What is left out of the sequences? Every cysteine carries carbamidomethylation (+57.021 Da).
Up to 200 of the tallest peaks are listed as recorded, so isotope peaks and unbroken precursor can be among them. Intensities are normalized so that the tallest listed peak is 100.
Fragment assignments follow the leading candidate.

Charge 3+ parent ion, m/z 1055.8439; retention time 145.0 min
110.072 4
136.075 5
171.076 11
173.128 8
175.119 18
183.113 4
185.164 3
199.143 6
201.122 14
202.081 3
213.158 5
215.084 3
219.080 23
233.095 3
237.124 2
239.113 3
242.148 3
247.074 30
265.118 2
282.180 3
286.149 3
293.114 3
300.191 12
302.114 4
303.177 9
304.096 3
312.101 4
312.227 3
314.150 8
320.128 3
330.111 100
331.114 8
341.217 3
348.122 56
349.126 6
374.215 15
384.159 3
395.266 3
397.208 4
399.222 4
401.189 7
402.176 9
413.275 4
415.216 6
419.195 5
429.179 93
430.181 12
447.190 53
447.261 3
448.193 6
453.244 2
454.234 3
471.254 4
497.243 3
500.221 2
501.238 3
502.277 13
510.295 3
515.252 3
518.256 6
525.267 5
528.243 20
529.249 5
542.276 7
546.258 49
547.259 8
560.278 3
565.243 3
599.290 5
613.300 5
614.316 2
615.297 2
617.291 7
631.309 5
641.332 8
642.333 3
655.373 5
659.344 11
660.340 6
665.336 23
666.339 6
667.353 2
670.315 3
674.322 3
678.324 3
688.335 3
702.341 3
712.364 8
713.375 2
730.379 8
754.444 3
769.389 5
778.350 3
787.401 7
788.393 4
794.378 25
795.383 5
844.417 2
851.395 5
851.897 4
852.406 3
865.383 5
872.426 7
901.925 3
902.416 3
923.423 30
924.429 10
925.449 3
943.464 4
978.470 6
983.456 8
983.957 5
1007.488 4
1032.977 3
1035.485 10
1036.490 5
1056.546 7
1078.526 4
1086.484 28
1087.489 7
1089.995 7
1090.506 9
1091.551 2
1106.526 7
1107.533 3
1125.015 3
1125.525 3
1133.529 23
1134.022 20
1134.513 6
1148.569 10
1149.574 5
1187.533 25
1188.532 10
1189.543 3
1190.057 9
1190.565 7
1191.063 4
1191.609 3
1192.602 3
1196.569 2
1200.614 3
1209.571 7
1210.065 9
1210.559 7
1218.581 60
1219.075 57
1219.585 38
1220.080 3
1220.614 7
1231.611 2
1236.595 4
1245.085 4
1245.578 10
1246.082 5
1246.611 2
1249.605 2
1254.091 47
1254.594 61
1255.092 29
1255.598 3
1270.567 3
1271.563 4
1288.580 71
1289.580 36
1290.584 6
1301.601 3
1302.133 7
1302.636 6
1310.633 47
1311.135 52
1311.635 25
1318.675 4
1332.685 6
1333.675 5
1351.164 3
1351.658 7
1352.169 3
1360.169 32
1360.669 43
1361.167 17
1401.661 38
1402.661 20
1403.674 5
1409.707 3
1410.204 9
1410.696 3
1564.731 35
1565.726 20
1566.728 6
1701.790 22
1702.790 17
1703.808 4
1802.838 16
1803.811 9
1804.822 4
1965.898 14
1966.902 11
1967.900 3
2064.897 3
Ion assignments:
- y1 +R, 175.12
- y2 +Q, 303.18
- y3 +A, 374.22
- y4 +Q, 502.28
- y5 +Y, 665.34
- y6 +E, 794.38
- y7 +E, 923.42
- y8 +Y, 1086.48
- y9 +T, 1187.53
- y10 +T, 1288.58
- y11 +I, 1401.66
- y12 +Y, 1564.73
- y13 +H, 1701.79
- y13++, 851.40
- y14 +T, 1802.84
- y14++, 901.93
- y15 +Y, 1965.90
- y15++, 983.46
- y16++ +V, 1032.98
- y17++ +N, 1090.00
- y18++ +S, 1133.53
- y19++ +L, 1190.06
- y20++ +G, 1218.58
- y21++ +A, 1254.09
- y22++ +I, 1310.63
- y23++ +V, 1360.17
- y24++ +V, 1409.71
- b2 +DM, 247.07
- b3 +T, 348.12
- b4 +V, 447.19
- b5 +V, 546.26
- b6 +I, 659.34
- b7 +A, 730.38
- b8 +G, 787.40
- y2-NH3, 286.15
- y10-H2O, 1270.57
- y10-NH3, 1271.56
- y18-NH3++, 1125.02
- y20-H2O++, 1209.57
- y21-H2O++, 1245.09
- y21-NH3++, 1245.58
- y22-NH3++, 1302.13
- y23-H2O++, 1351.16
- y23-NH3++, 1351.66
- b3-H2O, 330.11
- b4-H2O, 429.18
- b5-H2O, 528.24
- b6-H2O, 641.33
- b7-H2O, 712.36
- b8-H2O, 769.39
- a2, 219.08
- a3, 320.13
- a4, 419.20
- int TV-CO, 173.13
- int TV-H2O, 183.11
- int VI-CO, 185.16
- int VV, 199.14
- int TV, 201.12
- int SN, 202.08
- int VI, 213.16
- int MT-H2O, 215.08
- int MT, 233.10
- int YT-CO, 237.12
- int TH, 239.11
- int IAG, 242.15
- int YT, 265.12
- int TVV-H2O, 282.18
- int YE, 293.11
- int TVV, 300.19
- int VVI, 312.23
- int VIAG, 341.22
- int YTH, 402.18
- int TVVI, 413.28
- int YTHY, 565.24
- immonium H, 110.07
- immonium Y, 136.08
- b3-H2O 13C, 331.11
- b3 13C, 349.13
- b4-H2O 13C, 430.18
- b4 13C, 448.19
- b5-H2O 13C, 529.25
- b5 13C, 547.26
- b6-H2O 13C, 642.33
- y5 13C, 666.34
- y6 13C, 795.38
- y13++ 13C, 851.90
- y13++ 13C2, 852.41
- y7 13C, 924.43
- y15++ 13C, 983.96
- y8 13C, 1087.49
- y17++ 13C, 1090.51
- y18-NH3++ 13C, 1125.53
- y18++ 13C, 1134.02
- y9 13C, 1188.53
- y9 13C2, 1189.54
- y19++ 13C, 1190.57
- y19++ 13C2, 1191.06
- y20-H2O++ 13C, 1210.07
- y20-H2O++ 13C2, 1210.56
- y20++ 13C, 1219.08
- y20++ 13C2, 1219.59
- y20++ 13C3, 1220.08
- y21-NH3++ 13C, 1246.08
- y21++ 13C, 1254.59
- y21++ 13C2, 1255.09
- y21++ 13C3, 1255.60
- y10 13C, 1289.58
- y10 13C2, 1290.58
- y22-NH3++ 13C, 1302.64
- y22++ 13C, 1311.14
- y22++ 13C2, 1311.64
- y23-NH3++ 13C, 1352.17
- y23++ 13C, 1360.67
- y23++ 13C2, 1361.17
- y11 13C, 1402.66
- y11 13C2, 1403.67
- y24++ 13C, 1410.20
- y24++ 13C2, 1410.70
- y12 13C, 1565.73
- y12 13C2, 1566.73
- y13 13C, 1702.79
- y15 13C, 1966.90
- y15 13C2, 1967.90
Top hit: DMTVVIAGLSNVYTHYITTYEEYQAQR
Conf.: 99%
Mods: none
Elemental formula: C141H213N35O46S
Calculated mass: 3164.5125 Da
Mass error: -0.8 ppm
Cleavages seen: 25 of 26
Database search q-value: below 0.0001
Protein match: Neutral ceramidase (Asah2, Q9JHE3)
Residues: 540-566

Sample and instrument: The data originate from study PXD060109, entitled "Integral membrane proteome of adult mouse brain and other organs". Material from Mus musculus was analysed. Conditions of this sample: genotype: wild type; material: intestine; extract: integral membrane fraction (carbonate-extracted); time: adult. Proteolysis: trypsin.